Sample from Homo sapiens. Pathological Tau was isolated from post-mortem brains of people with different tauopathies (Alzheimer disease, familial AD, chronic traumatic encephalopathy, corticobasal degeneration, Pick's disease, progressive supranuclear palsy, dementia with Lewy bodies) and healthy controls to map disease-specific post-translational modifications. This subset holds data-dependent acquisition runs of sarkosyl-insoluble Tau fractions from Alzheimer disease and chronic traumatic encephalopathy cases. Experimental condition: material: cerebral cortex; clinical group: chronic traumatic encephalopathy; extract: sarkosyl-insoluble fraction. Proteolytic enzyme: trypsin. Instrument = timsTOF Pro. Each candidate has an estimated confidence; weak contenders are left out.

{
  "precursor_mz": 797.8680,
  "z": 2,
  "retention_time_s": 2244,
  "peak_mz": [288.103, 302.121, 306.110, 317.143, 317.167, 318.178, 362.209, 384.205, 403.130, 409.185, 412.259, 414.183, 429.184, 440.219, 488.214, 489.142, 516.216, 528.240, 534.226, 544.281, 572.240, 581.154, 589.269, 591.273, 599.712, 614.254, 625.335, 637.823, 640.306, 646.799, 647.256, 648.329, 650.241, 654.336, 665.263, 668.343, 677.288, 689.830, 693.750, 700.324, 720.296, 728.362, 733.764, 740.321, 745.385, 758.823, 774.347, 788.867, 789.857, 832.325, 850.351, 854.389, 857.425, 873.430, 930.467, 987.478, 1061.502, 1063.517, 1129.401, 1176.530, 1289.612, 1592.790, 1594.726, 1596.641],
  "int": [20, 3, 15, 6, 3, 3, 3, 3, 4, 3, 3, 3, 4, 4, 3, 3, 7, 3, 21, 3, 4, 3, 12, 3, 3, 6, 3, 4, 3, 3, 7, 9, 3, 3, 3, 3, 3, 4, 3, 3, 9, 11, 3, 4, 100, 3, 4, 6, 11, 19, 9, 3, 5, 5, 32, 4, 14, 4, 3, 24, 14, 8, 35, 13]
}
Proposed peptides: {"SMSLDMGQPSQANTK": "99%"}
Modifications: none | Elemental formula: C63H107N19O25S2 | Calculated monoisotopic mass: 1593.7127 Da | Matched intensity: 67% | Cleavages seen: 8 of 14 | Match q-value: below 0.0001 | Protein: Neurofibromin (NF1, P21359) | Position in protein: 2521-2535 | Organism: Homo sapiens | Neutral mass: 1593.721 Da
Marked peaks: 745.385 y7, 1594.726 p, 930.467 y9, 1176.530 y11, 534.226 b5, 288.103 b3-H2O, 832.325 b8-H2O, 306.110 b3, 1289.612 y12, 1061.502 y10, 728.362 y7-NH3, 648.329 y6, 850.351 b8, 516.216 b5-H2O, 647.256 b6-H2O, 788.867 p-H2O²⁺, 873.430 y8, 362.209 y3, 544.281 y5-NH3, 665.263 b6, 414.183 internal MGQP